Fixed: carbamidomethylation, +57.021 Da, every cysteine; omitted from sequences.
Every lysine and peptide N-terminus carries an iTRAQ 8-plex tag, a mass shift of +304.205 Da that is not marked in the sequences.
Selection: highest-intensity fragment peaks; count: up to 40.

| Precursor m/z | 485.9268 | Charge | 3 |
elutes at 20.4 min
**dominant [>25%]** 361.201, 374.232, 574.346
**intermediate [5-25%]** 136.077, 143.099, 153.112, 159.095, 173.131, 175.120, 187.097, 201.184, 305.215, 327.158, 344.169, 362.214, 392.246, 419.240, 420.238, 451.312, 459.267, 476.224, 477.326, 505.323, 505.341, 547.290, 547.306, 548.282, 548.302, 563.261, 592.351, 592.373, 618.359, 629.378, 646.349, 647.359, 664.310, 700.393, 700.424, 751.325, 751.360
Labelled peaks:
m/z 175.12: y1
m/z 361.20: y2
m/z 476.22: y3
m/z 563.26: y4
m/z 664.31: y5
m/z 751.33: y6
m/z 392.25: b1
m/z 505.32: b2
m/z 592.35: b3
m/z 344.17: y2-NH3
m/z 574.35: b3-H2O
m/z 477.33: a2
m/z 159.10: imm. W
m/z 305.22: cleaved tag
ID: SLSISTSN[Deamidated]WR 0.99
Precursor mass error: -5.9 ppm | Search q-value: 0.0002 | Protein match: Carbamoyl phosphate synthase small chain, chloroplastic (Ahy_A10g048554, A0A445B5D2) | Position in protein: 132-141 | Species: Arachis hypogaea | Precursor neutral mass: 1454.759 Da

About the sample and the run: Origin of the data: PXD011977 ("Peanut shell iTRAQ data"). Organism of origin: Arachis hypogaea. Conditions of this sample: run type: fraction series; material: shell; extract: high-pH reversed-phase peptide fraction; itraq channels: mixed treatment conditions. Protease for the digest: trypsin. Spectra from TripleTOF 5600.